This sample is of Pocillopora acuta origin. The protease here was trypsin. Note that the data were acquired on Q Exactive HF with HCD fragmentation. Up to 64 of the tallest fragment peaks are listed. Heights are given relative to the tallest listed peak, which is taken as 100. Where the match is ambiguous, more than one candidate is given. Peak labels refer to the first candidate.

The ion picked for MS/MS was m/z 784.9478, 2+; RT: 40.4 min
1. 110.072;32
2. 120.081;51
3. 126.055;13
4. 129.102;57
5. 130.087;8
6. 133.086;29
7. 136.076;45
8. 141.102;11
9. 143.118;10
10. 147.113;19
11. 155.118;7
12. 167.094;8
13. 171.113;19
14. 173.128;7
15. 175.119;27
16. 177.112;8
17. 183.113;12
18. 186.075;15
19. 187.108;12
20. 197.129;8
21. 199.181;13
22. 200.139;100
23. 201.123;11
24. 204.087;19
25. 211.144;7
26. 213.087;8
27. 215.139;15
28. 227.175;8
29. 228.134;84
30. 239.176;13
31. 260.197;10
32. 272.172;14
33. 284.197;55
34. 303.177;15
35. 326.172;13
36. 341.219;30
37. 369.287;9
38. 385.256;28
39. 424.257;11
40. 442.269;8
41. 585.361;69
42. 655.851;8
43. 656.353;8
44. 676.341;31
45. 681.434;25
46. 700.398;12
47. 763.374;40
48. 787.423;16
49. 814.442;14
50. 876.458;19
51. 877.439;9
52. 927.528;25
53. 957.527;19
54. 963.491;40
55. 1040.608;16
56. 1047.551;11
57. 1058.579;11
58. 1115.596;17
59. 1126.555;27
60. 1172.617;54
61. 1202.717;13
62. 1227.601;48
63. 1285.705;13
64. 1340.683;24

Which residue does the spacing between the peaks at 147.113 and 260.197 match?
The gap amounts to 113.084; the matching residue is leucine or isoleucine (L/I) at residue mass 113.084.

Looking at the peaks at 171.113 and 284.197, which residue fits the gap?
For a gap of 113.084, the match is leucine or isoleucine (L/I), with residue mass 113.084.

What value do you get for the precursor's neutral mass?
M = (m/z − 1.00728) × 2 = 1567.881 Da.

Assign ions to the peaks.
147.11 -> y_1 +K | 260.20 -> y_2 +L | 585.36 -> y_5 +PDI | 787.42 -> y_7 +SD | 957.53 -> y_9 +GL | 1058.58 -> y_10 +T | 1115.60 -> y_11 +G | 1172.62 -> y_12 +G | 1285.71 -> y_13 +I | 171.11 -> b_2 +IG | 284.20 -> b_3 +I | 129.10 -> y_1-H2O | 130.09 -> y_1-NH3 | 143.12 -> a_2 | 326.17 -> PDI internal

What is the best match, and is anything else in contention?
IGIIGGTGLSDPDILK (confident)
Likely also present: NIITYSLSPFEQR (2+, m/z 784.41): 175.12 -> y_1 | 228.13 -> b_2 | 303.18 -> y_2 | 341.22 -> b_3 | 442.27 -> b_4 | 676.34 -> y_5 | 763.37 -> y_6 | 876.46 -> y_7 | 963.49 -> y_8 | 1126.56 -> y_9 | 1227.60 -> y_10 | 1340.68 -> y_11